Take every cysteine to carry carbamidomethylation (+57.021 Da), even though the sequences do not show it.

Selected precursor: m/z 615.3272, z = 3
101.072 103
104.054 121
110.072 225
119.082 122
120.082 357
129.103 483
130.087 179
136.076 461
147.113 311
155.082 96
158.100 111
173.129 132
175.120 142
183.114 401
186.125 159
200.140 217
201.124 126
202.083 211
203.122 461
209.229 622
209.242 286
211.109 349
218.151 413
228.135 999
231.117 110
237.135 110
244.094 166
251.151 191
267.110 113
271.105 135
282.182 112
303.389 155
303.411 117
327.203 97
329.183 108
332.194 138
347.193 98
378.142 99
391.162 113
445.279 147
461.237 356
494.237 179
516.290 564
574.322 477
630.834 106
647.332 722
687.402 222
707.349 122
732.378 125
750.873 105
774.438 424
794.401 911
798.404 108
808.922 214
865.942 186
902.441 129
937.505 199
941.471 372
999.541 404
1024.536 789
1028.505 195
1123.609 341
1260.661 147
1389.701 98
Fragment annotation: y1 +K = 147.113, y2 +A = 218.151, y3 +E = 347.193, y4 +N = 461.237, y5 +L = 574.322, y6 +L = 687.402, y7 +S = 774.438, y8 +Y = 937.505, y9 +S = 1024.536, y10 +V = 1123.609, y11 +H = 1260.661, y11(2+) = 630.834, y12 +E = 1389.701, y14(2+) +VQ = 808.922, y15(2+) +N = 865.942, b2 +LN = 228.135, b3 +V = 327.203, y1-18 = 129.103, y1-17 = 130.087, y2-17 = 201.124, y3-18 = 329.183, y13-17(2+) = 750.873, b2-17 = 211.109, a2 = 200.140, int(HV) = 237.135, int(NE) = 244.094, int(EH) = 267.110, int(VQEH) = 494.237, immonium Q = 101.072, immonium H = 110.072, immonium Y = 136.076
Assignment: LNVQEHVSYSLLNEAK
Probability correct: 99%
Modifications: none | Chemical formula: C81H130N22O27 | Calculated mass: 1842.9476 Da | Precursor error: +6.6 ppm | Explained intensity: 51% | Bond coverage: 15 of 15 | Cleavage: one end was not made by the enzyme | Order not fixed by the main ion series: none

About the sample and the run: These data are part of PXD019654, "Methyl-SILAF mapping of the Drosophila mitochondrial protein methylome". The sample was prepared from Drosophila melanogaster. Proteins were subjected to digestion with trypsin. Fragmentation = HCD.